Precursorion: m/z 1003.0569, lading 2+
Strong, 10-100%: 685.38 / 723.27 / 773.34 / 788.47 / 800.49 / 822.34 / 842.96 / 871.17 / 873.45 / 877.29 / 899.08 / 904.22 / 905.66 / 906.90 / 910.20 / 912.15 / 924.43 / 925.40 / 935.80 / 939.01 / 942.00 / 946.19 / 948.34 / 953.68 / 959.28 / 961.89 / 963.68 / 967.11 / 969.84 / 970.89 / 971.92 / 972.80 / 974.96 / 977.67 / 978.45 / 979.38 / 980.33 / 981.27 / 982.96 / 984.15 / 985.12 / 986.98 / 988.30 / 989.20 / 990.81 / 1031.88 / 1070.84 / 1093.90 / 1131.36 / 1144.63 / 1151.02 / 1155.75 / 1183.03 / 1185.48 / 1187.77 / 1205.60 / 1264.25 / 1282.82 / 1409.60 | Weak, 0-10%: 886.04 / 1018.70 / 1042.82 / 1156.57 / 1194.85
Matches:
  [TMT6plex]-RSVLDAAQIVGLNC[Trioxidation]LR 0.30
Precursor neutral mass: 2004.099 Da
Peak annotations: 685.38: b4; 723.27: y6; 800.49: b5; 822.34: y7; 924.43: b7-H2O; 1205.60: y11; 1282.82: b10

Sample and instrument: Species: Homo sapiens. Sample conditions: fraction: 18. Digest: trypsin. The instrument in this experiment was Orbitrap Fusion Lumos; ions were fragmented by CID. Fragment masses are of low resolution, good to about 0.5 m/z.